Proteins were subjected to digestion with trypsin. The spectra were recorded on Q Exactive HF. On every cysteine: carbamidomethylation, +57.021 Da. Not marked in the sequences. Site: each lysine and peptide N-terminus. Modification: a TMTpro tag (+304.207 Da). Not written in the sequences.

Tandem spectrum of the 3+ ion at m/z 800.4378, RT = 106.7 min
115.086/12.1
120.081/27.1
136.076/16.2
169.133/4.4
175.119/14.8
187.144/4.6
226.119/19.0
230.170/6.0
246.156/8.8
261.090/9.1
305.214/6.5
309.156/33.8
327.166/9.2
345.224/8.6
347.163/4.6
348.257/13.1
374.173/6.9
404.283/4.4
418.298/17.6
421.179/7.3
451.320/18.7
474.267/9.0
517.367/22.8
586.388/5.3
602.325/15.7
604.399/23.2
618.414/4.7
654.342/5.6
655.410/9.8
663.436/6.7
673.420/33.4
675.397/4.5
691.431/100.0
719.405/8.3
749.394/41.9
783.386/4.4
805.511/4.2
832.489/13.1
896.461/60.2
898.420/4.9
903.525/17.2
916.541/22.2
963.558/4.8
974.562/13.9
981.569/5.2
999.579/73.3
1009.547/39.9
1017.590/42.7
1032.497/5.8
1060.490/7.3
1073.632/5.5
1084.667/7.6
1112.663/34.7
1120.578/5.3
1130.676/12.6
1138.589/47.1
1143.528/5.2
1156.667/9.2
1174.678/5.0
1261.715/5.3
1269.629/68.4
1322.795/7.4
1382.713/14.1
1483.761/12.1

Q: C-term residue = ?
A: The residue is arginine (R).

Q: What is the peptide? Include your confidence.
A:
1. LVSSPQTIMELFFQEVAR (prob. 0.99)

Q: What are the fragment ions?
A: imm. F = 120.081, y1 = 175.119, PQ internal = 226.119, y2 = 246.156, ME internal = 261.090, intact tag = 305.214, PQT-H2O internal = 309.156, PQT internal = 327.166, y3 = 345.224, IME internal = 374.173, b1 = 418.298, y4 = 474.267, b2 = 517.367, b3-H2O = 586.388, y5 = 602.325, b3 = 604.399, a4 = 663.436, b4-H2O = 673.420, b4 = 691.431, y6 = 749.394, y7 = 896.461, b6 = 916.541, b7-H2O = 999.579, y8 = 1009.547, b7 = 1017.590, b8-H2O = 1112.663, y9-H2O = 1120.578, b8 = 1130.676, y9 = 1138.589, b9 = 1261.715, y10 = 1269.629, y11 = 1382.713, y12 = 1483.761

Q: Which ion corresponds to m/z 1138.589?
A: mz=1138.589; ion=y9; description=the last 9 residues (ELFFQEVAR), charge 1+

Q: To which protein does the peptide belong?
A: Nucleoporin 160 (Nup160, D3ZBL6), residues 785 to 802.

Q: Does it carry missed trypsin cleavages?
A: It has none.

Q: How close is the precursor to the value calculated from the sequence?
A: The calculated m/z is 800.4370, so the error is +1.0 ppm.